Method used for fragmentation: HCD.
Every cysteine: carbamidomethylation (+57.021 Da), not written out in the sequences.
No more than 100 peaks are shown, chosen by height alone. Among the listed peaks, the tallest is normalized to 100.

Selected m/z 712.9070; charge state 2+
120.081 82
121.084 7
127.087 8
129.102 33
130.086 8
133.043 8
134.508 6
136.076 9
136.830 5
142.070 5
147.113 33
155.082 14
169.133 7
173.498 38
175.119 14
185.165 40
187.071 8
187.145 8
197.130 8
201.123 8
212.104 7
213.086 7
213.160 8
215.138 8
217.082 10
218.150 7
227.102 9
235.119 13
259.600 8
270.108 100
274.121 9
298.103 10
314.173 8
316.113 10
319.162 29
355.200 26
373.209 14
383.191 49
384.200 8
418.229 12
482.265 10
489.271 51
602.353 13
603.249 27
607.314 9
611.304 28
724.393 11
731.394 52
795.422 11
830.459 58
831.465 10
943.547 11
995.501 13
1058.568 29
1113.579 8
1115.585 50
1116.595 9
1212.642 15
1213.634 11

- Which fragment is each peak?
  129.10	y1-18
130.09	y1-17
147.11	y1
185.17	a2
213.16	b2
270.11	int PGD
314.17	int EIA
319.16	y3
383.19	int PGDI
418.23	y4
482.27	b5
489.27	y5
602.35	y6
611.30	int PGDIVE
731.39	y7
830.46	y8
831.47	y8+i
943.55	y9
1058.57	y10
1115.59	y11
1116.60	y11+i
1212.64	y12

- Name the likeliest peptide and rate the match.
  IVPGDIVEIAVGDK (0.99)

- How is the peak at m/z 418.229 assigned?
  The ion y4 gives the peak at m/z 418.229; it corresponds to the last 4 residues (VGDK), charge 1+.

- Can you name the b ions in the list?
  b2 and b5.

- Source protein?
  Sarcoplasmic/endoplasmic reticulum calcium ATPase 2 (ATP2A2, P16615), residues 145 to 158.

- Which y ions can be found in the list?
  y1, y3, y4, y5, y6, y7, y8, y9, y10, y11 and y12.